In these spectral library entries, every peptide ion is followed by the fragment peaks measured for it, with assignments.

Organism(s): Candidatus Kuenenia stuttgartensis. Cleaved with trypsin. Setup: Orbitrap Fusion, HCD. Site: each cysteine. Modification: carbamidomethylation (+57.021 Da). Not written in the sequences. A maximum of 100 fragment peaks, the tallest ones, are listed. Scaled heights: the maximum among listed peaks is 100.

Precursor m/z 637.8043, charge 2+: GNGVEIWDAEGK
127.05	7	?
129.10	18	y1-H2O+
139.92	3	?
147.11	7	y1+
155.05	7	b2-NH3+
157.10	6	int(GV)
159.09	6	immonium W
169.13	6	?
171.11	4	?
172.07	19	b2+
173.13	5	?
173.47	7	?
178.05	16	?
184.07	3	?
186.12	4	y2-H2O+
197.13	3	?
199.18	3	?
201.09	3	int(AE)
201.12	7	int(VE-CO)
204.14	23	y2+
208.11	6	?
210.03	10	?
211.08	12	b3-H2O+
212.07	5	b3-NH3+
214.16	100	?
215.14	4	int(EI-CO)
216.10	10	?
218.15	4	?
226.12	8	?
229.09	34	b3+
229.12	6	int(VE)
236.10	4	?
242.15	19	?
243.14	3	int(EI)
265.13	12	?
282.16	29	?
283.14	50	?
285.12	7	?
286.14	6	int(GVE)
299.17	6	?
300.17	7	a4+
302.11	5	int(WD)
303.13	5	?
310.15	6	b4-H2O+
311.14	11	b4-NH3+
312.16	4	?
315.17	11	y3-H2O+
319.20	6	?
328.16	6	b4+
333.18	13	y3+
342.18	4	?
365.15	9	?
368.19	6	?
373.15	5	int(WDA)
394.17	8	?
396.19	4	?
404.22	29	y4+
412.18	4	?
413.22	5	?
422.17	17	?
439.20	4	b5-H2O+
440.18	9	b5-NH3+
450.24	7	?
489.28	4	?
502.20	8	int(WDAE)
507.26	5	?
512.29	3	?
519.24	34	y5+
526.23	5	?
535.25	5	?
544.24	3	int(EIWD)
578.30	20	?
583.32	5	?
598.36	5	?
602.36	5	?
615.28	6	?
681.36	4	?
687.31	4	y6-H2O+
691.38	11	?
705.32	81	y6+
705.39	4	?
731.41	6	?
762.42	21	?
802.45	4	?
813.40	5	?
818.41	47	y7+
860.45	19	?
861.49	3	?
889.48	9	?
918.51	5	?
929.44	19	y8-H2O+
947.45	93	y8+
973.54	8	?
975.53	11	?
1032.56	64	?
1046.52	10	y9+
1060.57	13	?
1103.54	16	y10+
1145.64	4	?
1160.52	4	?
Estimated probability: 0.99

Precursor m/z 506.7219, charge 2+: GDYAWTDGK
127.05	12	?
129.10	6	y1-H2O+
130.07	2	?
130.09	2	y1-NH3+
136.08	100	immonium Y
143.08	1	?
145.06	5	a2+
147.11	3	y1+
159.09	10	immonium W
160.04	1	?
161.09	2	?
171.08	1	?
173.06	8	b2+
173.47	1	?
175.12	2	?
178.05	7	?
185.09	4	?
186.12	3	y2-H2O+
187.09	1	?
189.09	2	?
204.14	25	y2+
207.11	13	int(YA-CO)
210.03	3	?
230.13	1	int(AW-CO)
235.11	7	int(YA)
244.09	1	?
251.10	5	int(DY-CO)
258.13	5	int(AW)
279.10	2	int(DY)
288.14	2	int(WT)
290.12	10	?
295.14	2	y5-NH3++
301.15	2	y3-H2O+
308.13	2	a3+
316.13	2	?
318.11	3	b3-H2O+
319.16	21	y3+
336.12	19	b3+
361.15	6	?
362.14	1	?
362.72	4	?
379.16	2	a4+
384.19	1	?
385.15	2	int(WTD-H2O)
386.14	2	?
389.15	2	b4-H2O+
402.20	5	y4-H2O+
403.16	2	int(WTD)
407.16	4	b4+
420.21	34	y4+
420.70	1	y7++
421.19	1	int(YAW)
432.75	2	?
451.23	2	?
460.19	2	int(WTDG)
497.72	2	precursor-H2O++
531.22	1	?
564.32	2	?
588.28	8	y5-H2O+
589.26	3	y5-NH3+
593.24	1	b5+
606.29	66	y5+
627.39	1	?
659.32	4	y6-H2O+
665.37	1	?
677.33	51	y6+
722.39	3	?
724.44	5	?
822.38	1	y7-H2O+
823.43	4	?
840.39	15	y7+
Estimated probability: 0.99